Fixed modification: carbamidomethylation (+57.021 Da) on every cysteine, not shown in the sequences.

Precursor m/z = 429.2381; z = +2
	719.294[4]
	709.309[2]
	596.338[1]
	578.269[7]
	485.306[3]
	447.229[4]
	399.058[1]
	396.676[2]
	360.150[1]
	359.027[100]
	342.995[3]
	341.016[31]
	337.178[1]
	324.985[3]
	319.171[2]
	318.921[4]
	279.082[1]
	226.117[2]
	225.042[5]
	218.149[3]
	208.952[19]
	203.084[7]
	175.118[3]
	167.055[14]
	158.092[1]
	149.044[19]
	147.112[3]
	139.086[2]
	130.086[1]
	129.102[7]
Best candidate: DKEPQLK (prob. 0.90)
PTMs: none
Molecular formula: C37H64N10O13
Calculated monoisotopic mass: 856.4654 Da
Mass error: -4.4 ppm
Explained intensity: 6%
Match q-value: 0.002
Source protein: Triadin (Trdn, E9Q9K5)
Order not shown by the fragments: D1-E3, P4-L6
Ions assigned:
	719.294[4] = none
	709.309[2] = none
	596.338[1] = y_5-H2O
	578.269[7] = none
	485.306[3] = y_4
	447.229[4] = none
	399.058[1] = none
	396.676[2] = none
	360.150[1] = none
	359.027[100] = none
	342.995[3] = none
	341.016[31] = none
	337.178[1] = none
	324.985[3] = none
	319.171[2] = none
	318.921[4] = none
	279.082[1] = none
	226.117[2] = b_2-H2O
	225.042[5] = none
	218.149[3] = none
	208.952[19] = none
	203.084[7] = none
	175.118[3] = none
	167.055[14] = none
	158.092[1] = none
	149.044[19] = none
	147.112[3] = y_1
	139.086[2] = none
	130.086[1] = y_1-NH3
	129.102[7] = y_1-H2O
Probable second peptide in the scan: M(+15.99)MMQSGR/2 at m/z 428.68, with y_1 175.12, b_2 279.08, y_3 319.17, y_4 447.23, y_5 578.27, y_6 709.31

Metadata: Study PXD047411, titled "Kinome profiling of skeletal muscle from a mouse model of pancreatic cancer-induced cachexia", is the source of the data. Sample species: Mus musculus. The study examines how pancreatic cancer-induced cachexia changes the active kinome of skeletal muscle. Mice received orthotopic pancreatic cancer cells or a sham surgery. Quadriceps muscle was collected when tumour-bearing mice showed cachexia and was profiled by kinase inhibitor bead enrichment and LC-MS/MS. The sample: strain: C57BL/6J; material: quadriceps muscle; extract: multiplexed kinase inhibitor bead enrichment. The protease here was trypsin. The peptide ions were fragmented by HCD; the mass spectrometer was Q Exactive HF.